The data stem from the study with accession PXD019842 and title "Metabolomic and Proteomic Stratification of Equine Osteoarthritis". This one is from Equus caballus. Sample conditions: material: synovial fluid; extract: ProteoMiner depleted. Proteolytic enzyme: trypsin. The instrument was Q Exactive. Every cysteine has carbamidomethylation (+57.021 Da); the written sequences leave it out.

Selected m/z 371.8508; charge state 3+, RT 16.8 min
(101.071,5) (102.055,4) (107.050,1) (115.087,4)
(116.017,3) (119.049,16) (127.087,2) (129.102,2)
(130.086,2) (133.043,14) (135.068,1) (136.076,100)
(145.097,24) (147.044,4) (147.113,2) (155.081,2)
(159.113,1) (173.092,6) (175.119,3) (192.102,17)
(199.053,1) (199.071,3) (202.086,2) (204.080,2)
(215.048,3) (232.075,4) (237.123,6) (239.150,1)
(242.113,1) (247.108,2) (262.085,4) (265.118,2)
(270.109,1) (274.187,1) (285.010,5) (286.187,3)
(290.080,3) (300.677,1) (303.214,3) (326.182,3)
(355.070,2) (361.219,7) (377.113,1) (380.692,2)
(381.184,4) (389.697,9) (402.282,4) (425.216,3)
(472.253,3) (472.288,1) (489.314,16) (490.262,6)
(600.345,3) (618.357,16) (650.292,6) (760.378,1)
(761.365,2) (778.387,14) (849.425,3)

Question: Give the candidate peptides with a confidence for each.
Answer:
  YTACESVRK [99%]

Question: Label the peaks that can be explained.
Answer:
y1	147.11
y2	303.21
y3	402.28
y4	489.31
y5	618.36
y6	778.39
y6^2	389.70
y7	849.43
y7^2	425.22
b2	265.12
y1-18	129.10
y1-17	130.09
y2-17	286.19
y4-17	472.29
y5-18	600.35
y5-18^2	300.68
y6-18	760.38
y6-17	761.37
y6-18^2	380.69
y6-17^2	381.18
b2-18	247.11
a2	237.12
int TA-28	145.10
int TA-18	155.08
int TA	173.09
int AC-28	204.08
int AC	232.08
int CE-28	262.09
int CE	290.08
int CES	377.11
int ESVR	472.25
imm E	102.06
imm C(cam)	133.04
imm Y	136.08

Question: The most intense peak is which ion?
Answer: m/z 136.076 corresponds to imm Y, i.e. the immonium ion of tyrosine.

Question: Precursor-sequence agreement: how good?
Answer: The computed m/z is 371.8501; the error is therefore +1.9 ppm.

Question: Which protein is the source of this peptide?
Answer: Prothrombin (F2, F7BFJ1), residues 88 to 96.